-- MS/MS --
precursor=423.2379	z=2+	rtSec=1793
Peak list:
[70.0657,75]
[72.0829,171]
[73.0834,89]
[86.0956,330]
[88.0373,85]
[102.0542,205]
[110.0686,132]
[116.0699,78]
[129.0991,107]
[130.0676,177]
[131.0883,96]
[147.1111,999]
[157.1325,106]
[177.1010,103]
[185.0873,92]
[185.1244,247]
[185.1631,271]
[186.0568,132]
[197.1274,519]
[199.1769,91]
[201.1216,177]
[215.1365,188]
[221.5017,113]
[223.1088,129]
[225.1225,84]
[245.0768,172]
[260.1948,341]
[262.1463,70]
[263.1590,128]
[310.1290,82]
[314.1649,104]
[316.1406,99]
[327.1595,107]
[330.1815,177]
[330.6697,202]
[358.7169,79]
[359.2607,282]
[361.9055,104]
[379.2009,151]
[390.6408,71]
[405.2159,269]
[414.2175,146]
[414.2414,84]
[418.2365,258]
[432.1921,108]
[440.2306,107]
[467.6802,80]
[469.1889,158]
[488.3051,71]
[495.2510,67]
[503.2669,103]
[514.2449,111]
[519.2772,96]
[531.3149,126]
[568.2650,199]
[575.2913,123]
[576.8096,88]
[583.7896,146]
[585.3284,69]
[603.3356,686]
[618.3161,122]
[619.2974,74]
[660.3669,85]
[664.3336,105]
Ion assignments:
| m/z | ion |
|---|---|
| 147.1111 | y1 +K |
| 260.1948 | y2 +I |
| 359.2607 | y3 +V |
| 488.3051 | y4 +E |
| 603.3356 | y5 +D |
| 358.7169 | y6++ +I |
| 585.3284 | y5-H2O |
| 225.1225 | b2-H2O |
| 469.1889 | b4-H2O |
| 568.2650 | b5-H2O |
| 102.0542 | a1 |
| 215.1365 | a2 |
| 72.0829 | Imm-V |
| 86.0956 | Imm-L/I |
| 88.0373 | Imm-D |
Peptide candidates:
1) EIDEVIK | 90%
2) EIDEVLK | 5%
The sequence fits with Ile and with Leu.
Elemental formula: C37H64N8O14 | Monoisotopic mass: 844.4542 Da | Observed mass: 844.461 Da | Residues whose order the peaks leave open: none

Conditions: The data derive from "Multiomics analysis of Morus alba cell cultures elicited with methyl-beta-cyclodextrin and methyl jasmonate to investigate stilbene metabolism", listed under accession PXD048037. Sample: Morus alba. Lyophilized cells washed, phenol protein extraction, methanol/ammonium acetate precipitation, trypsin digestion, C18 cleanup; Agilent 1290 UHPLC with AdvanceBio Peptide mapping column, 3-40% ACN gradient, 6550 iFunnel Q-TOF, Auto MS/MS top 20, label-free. Recorded for this sample: material: suspension culture cells; extract: total protein, phenol extraction, tryptic digest; treatment: control (unelicited); time: 72 h. The protease here was trypsin. Instrument: 6550 iFunnel Q-TOF LC/MS; fragmentation: CID.